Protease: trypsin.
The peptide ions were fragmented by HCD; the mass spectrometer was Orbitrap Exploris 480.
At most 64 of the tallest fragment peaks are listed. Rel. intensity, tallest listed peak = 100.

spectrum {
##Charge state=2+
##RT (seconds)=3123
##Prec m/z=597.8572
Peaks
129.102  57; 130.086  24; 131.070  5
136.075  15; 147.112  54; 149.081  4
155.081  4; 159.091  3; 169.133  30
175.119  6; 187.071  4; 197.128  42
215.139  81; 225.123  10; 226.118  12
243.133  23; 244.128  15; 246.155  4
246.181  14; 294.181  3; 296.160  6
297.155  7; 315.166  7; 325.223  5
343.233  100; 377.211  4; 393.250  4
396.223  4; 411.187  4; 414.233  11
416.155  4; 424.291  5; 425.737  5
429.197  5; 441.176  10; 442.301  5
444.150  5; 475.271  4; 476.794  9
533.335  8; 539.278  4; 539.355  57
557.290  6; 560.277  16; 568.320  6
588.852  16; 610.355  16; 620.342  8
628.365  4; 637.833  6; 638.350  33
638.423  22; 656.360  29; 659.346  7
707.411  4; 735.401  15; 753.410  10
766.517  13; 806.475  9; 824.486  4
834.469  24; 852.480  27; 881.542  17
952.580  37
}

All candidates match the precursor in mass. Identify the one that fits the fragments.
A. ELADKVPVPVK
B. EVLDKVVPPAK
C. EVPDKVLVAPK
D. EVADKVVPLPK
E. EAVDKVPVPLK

A: ELADKVPVPVK.

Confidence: 99%
Annotated peaks: y1 (147.112); y2 (246.181); y3 (343.233); y4 (442.301); y5 (539.355); y6 (638.423); y7 (766.517); y8 (881.542); y9 (952.580); y9(2+) (476.794); y10(2+) (533.335); b2 (243.133); b4 (429.197); b5 (557.290); b6 (656.360); b7 (753.410); b7(2+) (377.211); b8 (852.480); b9(2+) (475.271); y1-18 (129.102); y1-17 (130.086); y3-18 (325.223); y4-18 (424.291); b2-18 (225.123); b3-18 (296.160); b4-18 (411.187); b5-18 (539.278); b6-18 (638.350); b7-18 (735.401); b8-18 (834.469); a2 (215.139); a6 (628.365); a8 (824.486); parent-18(2+) (588.852); VP-28 internal (169.133); AD internal (187.071); VP internal (197.128); DK internal (244.128); PVP internal (294.181); ADK internal (315.166); VPVP internal (393.250); ADKV internal (414.233)